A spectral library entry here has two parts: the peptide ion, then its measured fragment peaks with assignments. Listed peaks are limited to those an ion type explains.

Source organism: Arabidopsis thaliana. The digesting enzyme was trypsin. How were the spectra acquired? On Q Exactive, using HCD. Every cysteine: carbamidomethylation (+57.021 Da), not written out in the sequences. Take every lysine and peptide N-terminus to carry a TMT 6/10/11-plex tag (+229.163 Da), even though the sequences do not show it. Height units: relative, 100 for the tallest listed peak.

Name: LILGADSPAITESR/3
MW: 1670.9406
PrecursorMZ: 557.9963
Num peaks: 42
141.10 43 internal PA-CO
157.10 9 internal SP-CO
158.10 12 y1-NH3
169.10 44 internal PA
171.11 5 internal LG
175.07 6 internal DS-CO
175.12 25 y1
185.06 5 internal DS-H2O
185.09 8 internal SP
203.07 9 internal DS
230.17 34 cleaved tag
231.10 7 internal TE
244.10 16 internal GAD
245.13 15 y2-NH3
256.13 8 internal SPA
262.15 65 y2
282.19 9 internal PAI
315.27 20 a1
343.26 65 b1
357.18 9 internal LGAD
387.22 18 y7++
391.20 16 y3
428.35 11 a2
456.35 99 b2
474.23 9 y4-H2O
475.22 7 y4-NH3
492.25 63 y4
541.44 7 a3
569.43 63 b3
605.34 81 y5
626.45 91 b4
658.36 5 y6-H2O
669.50 6 a5
676.37 100 y6
697.49 40 b5
755.42 6 y7-H2O
773.43 75 y7
812.52 79 b6
871.57 10 a7
881.55 28 b7-H2O
899.55 34 b7
975.49 7 y9
Est. probability: 0.99